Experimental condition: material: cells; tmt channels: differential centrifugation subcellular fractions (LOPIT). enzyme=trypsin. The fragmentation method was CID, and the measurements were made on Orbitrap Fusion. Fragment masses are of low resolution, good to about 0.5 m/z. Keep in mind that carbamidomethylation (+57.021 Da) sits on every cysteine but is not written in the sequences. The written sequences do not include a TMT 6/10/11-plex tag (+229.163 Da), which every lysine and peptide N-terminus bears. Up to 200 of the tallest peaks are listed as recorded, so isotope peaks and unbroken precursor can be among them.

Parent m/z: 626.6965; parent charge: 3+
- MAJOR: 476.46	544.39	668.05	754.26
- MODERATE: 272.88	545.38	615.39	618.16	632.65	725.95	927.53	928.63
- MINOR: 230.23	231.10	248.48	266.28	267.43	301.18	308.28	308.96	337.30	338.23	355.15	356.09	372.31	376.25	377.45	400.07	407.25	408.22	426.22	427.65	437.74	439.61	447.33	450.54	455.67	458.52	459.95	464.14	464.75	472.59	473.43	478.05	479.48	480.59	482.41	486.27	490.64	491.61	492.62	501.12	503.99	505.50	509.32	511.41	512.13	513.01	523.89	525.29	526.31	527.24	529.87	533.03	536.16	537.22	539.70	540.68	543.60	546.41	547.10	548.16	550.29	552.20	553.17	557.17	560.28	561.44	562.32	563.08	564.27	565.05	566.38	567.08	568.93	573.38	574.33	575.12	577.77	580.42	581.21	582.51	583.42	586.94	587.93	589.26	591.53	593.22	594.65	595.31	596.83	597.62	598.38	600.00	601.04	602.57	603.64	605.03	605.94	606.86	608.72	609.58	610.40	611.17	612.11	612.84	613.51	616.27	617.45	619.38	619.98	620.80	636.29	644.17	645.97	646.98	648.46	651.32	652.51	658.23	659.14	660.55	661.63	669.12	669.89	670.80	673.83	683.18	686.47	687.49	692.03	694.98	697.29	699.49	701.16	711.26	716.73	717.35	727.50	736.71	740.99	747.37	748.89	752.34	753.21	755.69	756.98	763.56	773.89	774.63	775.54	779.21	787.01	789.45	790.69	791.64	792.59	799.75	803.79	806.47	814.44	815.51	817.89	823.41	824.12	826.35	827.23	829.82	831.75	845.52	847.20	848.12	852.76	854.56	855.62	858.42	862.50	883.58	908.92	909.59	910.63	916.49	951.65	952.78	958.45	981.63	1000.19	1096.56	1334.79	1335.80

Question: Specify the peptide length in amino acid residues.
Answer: Peptide length = 15 residues.

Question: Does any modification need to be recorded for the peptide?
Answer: Modifications to report: none.

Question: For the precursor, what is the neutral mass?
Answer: M = (m/z − 1.00728) × 3 = 1877.068 Da.

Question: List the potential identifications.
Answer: APIADETPPAAAPAK
Est. probability: 99%

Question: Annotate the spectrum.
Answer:
ion	m/z
y3^2+	272.88
y1	376.25
y2	447.33
y8^2+	476.46
y3	544.39
y3 isotope	545.38
y10^2+	591.53
b10^2+	596.83
y4	615.39
y4 isotope	616.27
b11^2+	632.65
b12^2+	668.05
y5	686.47
y5 isotope	687.49
y13^2+	740.99
y7	854.56
y7 isotope	855.62
b7	927.53
b12	1334.79

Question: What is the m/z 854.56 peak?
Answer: The peak at m/z 854.56 is y7: the last 7 residues (PAAAPAK), charge 1+.

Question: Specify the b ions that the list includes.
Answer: b7, b10, b11 and b12.